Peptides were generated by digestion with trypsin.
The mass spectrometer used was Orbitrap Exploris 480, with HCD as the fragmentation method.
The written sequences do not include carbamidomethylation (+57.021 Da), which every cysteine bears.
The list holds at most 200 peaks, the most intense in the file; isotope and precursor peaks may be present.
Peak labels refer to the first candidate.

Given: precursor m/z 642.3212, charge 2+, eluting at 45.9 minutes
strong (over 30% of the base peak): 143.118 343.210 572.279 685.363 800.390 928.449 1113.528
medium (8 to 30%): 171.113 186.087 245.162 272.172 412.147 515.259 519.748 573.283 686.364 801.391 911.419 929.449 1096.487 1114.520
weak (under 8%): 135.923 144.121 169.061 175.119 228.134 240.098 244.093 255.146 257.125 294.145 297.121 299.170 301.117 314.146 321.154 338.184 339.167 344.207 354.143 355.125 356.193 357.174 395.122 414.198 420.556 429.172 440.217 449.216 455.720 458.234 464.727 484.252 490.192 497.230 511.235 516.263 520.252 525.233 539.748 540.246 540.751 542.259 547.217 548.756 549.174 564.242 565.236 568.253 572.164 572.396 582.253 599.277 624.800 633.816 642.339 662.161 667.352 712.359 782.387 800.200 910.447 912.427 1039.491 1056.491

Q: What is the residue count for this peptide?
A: It has 13 residues.

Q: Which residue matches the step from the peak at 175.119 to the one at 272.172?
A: The observed gap, 97.053, agrees with the residue mass of proline (P), 97.053.

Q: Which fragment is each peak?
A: 175.119 y1, 272.172 y2, 343.210 y3, 458.234 y4, 515.259 y5, 572.279 y6, 685.363 y7, 800.390 y8, 928.449 y9, 464.727 y9(2+), 1113.528 y11, 171.113 b2, 228.134 b3, 356.193 b4, 484.252 b5, 599.277 b6, 712.359 b7, 255.146 y2-NH3, 667.352 y7-H2O, 782.387 y8-H2O, 910.447 y9-H2O, 911.419 y9-NH3, 455.720 y9-H2O(2+), 519.748 y10-H2O(2+), 548.756 y11-NH3(2+), 338.184 b4-H2O, 339.167 b4-NH3, 582.253 b6-NH3, 143.118 a2, 186.087 internal GQ, 244.093 internal QD, 257.125 internal QQ, 299.170 internal IGQ, 301.117 internal GGDA, 314.146 internal GQQ, 357.174 internal QDI, 414.198 internal QDIG, 429.172 internal GQQD, 144.121 a2 13C, 516.263 y5 13C, 520.252 y10-H2O(2+) 13C, 573.283 y6 13C, 686.364 y7 13C, 801.391 y8 13C, 912.427 y9-NH3 13C, 929.449 y9 13C

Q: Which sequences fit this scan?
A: GIGQQDIGGDAPR, probability 0.99

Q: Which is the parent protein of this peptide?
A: Voltage-dependent anion-selective channel protein 2 (BV898_09563, A0A1W0WM24, Hypsibius exemplaris), residues 81 to 93.

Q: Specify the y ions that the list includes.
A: y1, y2, y3, y4, y5, y6, y7, y8, y9 and y11.

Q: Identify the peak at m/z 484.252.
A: m/z 484.252 corresponds to b5, i.e. the first 5 residues (GIGQQ), charge 1+.

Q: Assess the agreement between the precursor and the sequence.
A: By calculation the m/z is 642.3206, which means an error of +1.0 ppm.